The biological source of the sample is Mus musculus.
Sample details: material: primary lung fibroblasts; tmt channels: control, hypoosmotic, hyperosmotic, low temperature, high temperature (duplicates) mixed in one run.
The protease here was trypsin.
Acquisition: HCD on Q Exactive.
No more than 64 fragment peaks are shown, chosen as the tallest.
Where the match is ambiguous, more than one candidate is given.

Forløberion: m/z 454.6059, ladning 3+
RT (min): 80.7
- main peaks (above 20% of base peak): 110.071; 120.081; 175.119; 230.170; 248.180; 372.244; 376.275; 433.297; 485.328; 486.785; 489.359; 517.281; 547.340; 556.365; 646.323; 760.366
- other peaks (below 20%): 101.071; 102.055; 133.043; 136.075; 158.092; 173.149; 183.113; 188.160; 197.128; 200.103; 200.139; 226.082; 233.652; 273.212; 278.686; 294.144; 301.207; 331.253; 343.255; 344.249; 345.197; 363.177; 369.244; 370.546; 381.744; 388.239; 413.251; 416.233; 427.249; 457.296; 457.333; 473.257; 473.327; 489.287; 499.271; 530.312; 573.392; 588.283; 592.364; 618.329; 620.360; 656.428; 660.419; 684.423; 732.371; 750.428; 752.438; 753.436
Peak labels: 376.275: y1 +K(+229.16); 489.359: y2 +I; 345.197: b1 +(+229.16)-D; 416.233: b2 +A; 517.281: b3 +T; 646.323: b4 +E; 760.366: b5 +N; 499.271: b3-H2O; 388.239: a2; 489.287: a3; 618.329: a4; 732.371: a5; 102.055: Imm-E; 230.170: tag ion
Proposed peptides:
  (+229.16)-DATENLIK(+229.16)	almost certain, 99%
Formula: C54[13C]8H106N12[15N]2O19
Monoisotopic mass: 1360.7968 Da
Precursor mass error: -0.7 ppm
Backbone bonds with an ion: 7 of 7
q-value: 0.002
From protein: Testis-expressed protein 10 (Tex10, Q3URQ0)
Location: 496-503
Order taken from the database: none